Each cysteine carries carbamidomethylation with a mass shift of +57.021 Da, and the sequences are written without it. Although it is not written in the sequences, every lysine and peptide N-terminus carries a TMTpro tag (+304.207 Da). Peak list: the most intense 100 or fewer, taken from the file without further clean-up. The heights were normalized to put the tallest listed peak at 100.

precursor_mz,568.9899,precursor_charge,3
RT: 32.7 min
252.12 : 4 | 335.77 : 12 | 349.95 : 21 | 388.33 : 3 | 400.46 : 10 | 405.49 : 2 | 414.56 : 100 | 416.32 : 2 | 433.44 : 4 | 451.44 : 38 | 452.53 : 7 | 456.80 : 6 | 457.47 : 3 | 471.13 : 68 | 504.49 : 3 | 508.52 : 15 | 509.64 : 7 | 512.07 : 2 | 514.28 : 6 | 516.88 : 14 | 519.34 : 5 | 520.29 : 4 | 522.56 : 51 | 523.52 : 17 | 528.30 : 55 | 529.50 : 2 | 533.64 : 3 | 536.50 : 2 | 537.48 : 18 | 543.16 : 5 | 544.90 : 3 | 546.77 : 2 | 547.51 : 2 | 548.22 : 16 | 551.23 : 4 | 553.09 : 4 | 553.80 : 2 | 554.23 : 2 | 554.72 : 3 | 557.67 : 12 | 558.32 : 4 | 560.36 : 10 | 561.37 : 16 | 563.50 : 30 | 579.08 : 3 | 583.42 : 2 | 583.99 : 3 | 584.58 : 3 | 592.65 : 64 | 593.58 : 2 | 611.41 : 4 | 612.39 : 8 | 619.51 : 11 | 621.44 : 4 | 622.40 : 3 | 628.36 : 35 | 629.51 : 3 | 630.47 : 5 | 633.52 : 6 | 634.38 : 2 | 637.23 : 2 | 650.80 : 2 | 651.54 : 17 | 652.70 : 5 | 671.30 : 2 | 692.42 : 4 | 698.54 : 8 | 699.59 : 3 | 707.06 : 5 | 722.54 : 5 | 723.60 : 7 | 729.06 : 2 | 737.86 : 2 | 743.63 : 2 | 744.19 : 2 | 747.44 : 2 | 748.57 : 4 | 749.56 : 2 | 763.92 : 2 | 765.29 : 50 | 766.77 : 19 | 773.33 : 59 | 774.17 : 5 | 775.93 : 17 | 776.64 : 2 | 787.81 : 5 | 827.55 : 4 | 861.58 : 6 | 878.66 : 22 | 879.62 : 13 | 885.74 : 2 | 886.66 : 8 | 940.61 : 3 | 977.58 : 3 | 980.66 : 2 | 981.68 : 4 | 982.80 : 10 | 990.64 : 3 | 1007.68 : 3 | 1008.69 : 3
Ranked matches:
1) QQHELNEAK - very high
Elemental formula: C61[13C]14H123N17[15N]4O23 | Calculated monoisotopic mass: 1703.9452 Da | Error: +1.6 ppm | Matched intensity: 43% | Cleavages seen: 7 of 8 | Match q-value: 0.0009 | Protein: Myosin, heavy chain 15 (Myh15, E9Q264) | Taxon: Mus musculus | Neutral mass: 1703.948 Da
Marked peaks:
  451.44 y(1)
  522.56 y(2)
  651.54 y(3)
  878.66 y(5)
  1007.68 y(6)
  561.37 b(2)
  698.54 b(3)
  349.95 b(3)++
  827.55 b(4)
  414.56 b(4)++
  940.61 b(5)
  471.13 b(5)++
  592.65 b(7)++
  633.52 y(3)-H2O
  452.53 y(1) isotope
  523.52 y(2) isotope
  634.38 y(3)-H2O isotope
  652.70 y(3) isotope
  699.59 b(3) isotope
  879.62 y(5) isotope

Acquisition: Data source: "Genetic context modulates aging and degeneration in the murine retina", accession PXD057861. The specimen is from Mus musculus. The sample: material: retina; mixed conditions: nine mouse strains at 4, 12 and 18 months, both sexes, plus pooled carrier channel. Proteins were cut into peptides with trypsin. Spectra from Orbitrap Eclipse, fragmentation method CID. Fragment masses are of low resolution, good to about 0.5 m/z.